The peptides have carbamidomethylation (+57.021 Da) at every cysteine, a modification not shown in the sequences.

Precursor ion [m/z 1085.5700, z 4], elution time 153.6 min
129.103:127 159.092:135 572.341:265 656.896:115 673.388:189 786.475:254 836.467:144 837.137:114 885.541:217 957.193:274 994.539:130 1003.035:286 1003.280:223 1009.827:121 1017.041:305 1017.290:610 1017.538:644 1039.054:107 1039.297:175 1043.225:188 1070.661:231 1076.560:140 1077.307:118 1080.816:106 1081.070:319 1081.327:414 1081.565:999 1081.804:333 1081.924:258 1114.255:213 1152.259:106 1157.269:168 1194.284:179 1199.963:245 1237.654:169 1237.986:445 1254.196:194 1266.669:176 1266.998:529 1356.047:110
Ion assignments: 572.341: y5; 673.388: y6; 786.475: y7; 885.541: y8; 1070.661: y10; 656.896: y12 2+; 1254.196: y24 2+; 836.467: y24 3+; 957.193: y27 3+; 1114.255: y31 3+; 1157.269: y32 3+; 1199.963: y33 3+; 1237.654: y34 3+; 1266.669: y35 3+; 1017.041: y38 4+; 129.103: y1-H2O; 1080.816: prec-H2O 4+; 1081.070: prec-NH3 4+; 159.092: imm W; 1017.290: y38 4+ isotope; 1017.538: y38 4+ 2nd isotope; 1081.327: prec-NH3 4+ isotope; 1237.986: y34 3+ isotope; 1266.998: y35 3+ isotope
Peptide call: WSGPLSLQEVDEQPQHPLHVTYAGAAVDELGKVLTPTQVK as its M+1 isotope - probable
Elemental formula: C195H305N51O61 | Share of listed intensity explained: 64% | Source protein: Phosphatidylethanolamine-binding protein 1 (PEBP1, P30086) | Position in protein: 8-47 | Organism: Homo sapiens

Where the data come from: Biological source: Homo sapiens. The sample: strain: K562; material: cytoplasmic fraction; extract: total protein; method: nanoLC-MS/MS Q Exactive Plus, data-dependent. Peptides were produced with trypsin as the protease. Peptide fragmentation: HCD.